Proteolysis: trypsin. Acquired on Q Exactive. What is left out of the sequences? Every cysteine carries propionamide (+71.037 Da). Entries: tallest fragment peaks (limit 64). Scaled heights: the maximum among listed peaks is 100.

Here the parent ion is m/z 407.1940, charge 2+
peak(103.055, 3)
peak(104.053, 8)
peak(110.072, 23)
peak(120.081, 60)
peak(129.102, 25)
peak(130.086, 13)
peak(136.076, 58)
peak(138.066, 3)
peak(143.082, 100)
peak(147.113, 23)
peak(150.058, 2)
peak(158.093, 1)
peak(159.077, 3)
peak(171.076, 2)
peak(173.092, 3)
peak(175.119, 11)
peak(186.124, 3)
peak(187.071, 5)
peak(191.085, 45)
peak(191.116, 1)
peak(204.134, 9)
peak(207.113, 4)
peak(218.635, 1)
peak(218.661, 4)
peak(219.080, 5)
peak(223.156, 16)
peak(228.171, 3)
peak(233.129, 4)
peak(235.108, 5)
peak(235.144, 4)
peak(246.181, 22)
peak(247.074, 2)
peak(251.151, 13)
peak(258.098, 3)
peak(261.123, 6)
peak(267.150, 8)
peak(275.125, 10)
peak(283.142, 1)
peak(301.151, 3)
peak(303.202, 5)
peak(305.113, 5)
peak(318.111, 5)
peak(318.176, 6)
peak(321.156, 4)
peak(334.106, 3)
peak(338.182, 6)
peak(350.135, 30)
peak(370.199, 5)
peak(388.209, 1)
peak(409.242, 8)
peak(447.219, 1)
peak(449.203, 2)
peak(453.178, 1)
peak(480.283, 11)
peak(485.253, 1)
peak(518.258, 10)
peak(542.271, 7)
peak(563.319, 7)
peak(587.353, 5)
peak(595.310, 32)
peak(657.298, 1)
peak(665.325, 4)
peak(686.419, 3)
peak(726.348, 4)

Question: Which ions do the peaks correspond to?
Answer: 136.076 imm. Y, 191.085 a2, 595.310 y5, 350.135 int(DAY), 129.102 y1-H2O, 147.113 y1, 246.181 y2, 130.086 y1-NH3, 480.283 y4, 409.242 y3, 104.053 imm. M, 219.080 b2, 318.111 int(MDA), 726.348 y6, 228.171 y2-H2O, 334.106 b3, 449.203 int(DAYV)

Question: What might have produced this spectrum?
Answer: SMDAYVK, firm

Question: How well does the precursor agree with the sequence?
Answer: Against the calculated m/z of 407.1942, the error is -0.5 ppm.

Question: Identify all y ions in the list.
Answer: y1, y2, y3, y4, y5 and y6.